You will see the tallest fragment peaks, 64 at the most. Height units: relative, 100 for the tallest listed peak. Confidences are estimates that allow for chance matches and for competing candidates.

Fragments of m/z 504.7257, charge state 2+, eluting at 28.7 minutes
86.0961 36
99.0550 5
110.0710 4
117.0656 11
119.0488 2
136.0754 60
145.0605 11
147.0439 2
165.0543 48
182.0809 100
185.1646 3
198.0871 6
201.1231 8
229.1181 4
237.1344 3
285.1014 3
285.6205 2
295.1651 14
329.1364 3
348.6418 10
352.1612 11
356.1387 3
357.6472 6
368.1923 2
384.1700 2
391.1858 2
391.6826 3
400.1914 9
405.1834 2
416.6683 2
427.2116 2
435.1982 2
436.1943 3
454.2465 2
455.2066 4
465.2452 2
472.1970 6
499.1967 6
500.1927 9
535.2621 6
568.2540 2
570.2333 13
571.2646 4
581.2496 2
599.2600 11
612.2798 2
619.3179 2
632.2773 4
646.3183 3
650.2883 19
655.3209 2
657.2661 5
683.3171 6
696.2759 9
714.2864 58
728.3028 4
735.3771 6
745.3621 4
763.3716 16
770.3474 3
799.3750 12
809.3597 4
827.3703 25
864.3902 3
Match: GSAM[Oxidation]HVDLY (confident, 99%)
Mods: oxidation on M4
Elemental formula: C43H65N11O15S
Calculated monoisotopic mass: 1007.4382 Da
Precursor error: -1.4 ppm
Explained intensity: 78%
Bond coverage: 6 of 8
Peptide ends: one end was not made by the enzyme
Marked peaks: 182.08 (y1), 136.08 (Y immonium), 714.29 (b7), 86.10 (L/I immonium), 827.37 (b8), 650.29 (b7-CH4SO), 763.37 (b8-CH4SO), 295.17 (y2), 799.38 (a8), 117.07 (a2), 599.26 (b6), 352.16 (int. HVD), 145.06 (b2), 348.64 (b7-H2O(2+)), 500.19 (b5), 696.28 (b7-H2O), 201.12 (int. DL-CO), 499.20 (int. M[Oxidation]HVD), 357.65 (b7(2+)), 535.26 (b6-CH4SO), 472.20 (a5), 198.09 (b3-H2O), 110.07 (H immonium), 809.36 (b8-H2O), 229.12 (int. DL), 571.26 (a6), 455.21 (int. AM[Oxidation]HV), 646.32 (y5), 237.13 (int. HV), 864.39 (y7), 356.14 (int. AM[Oxidation]H), 436.19 (b5-CH4SO), 285.10 (int. M[Oxidation]H), 465.25 (int. HVDL), 581.25 (b6-H2O), 405.18 (b8-H2O(2+)), 384.17 (int. M[Oxidation]HV)

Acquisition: The origin of the sample is Prevotella intermedia ATCC 25611 = DSM 20706. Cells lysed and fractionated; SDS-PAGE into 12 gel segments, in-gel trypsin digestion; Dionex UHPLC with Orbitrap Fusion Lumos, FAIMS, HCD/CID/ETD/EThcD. Sample details: strain: ATCC 25611. Peptides were generated by digestion with trypsin. Note that the instrument was Orbitrap Fusion Lumos.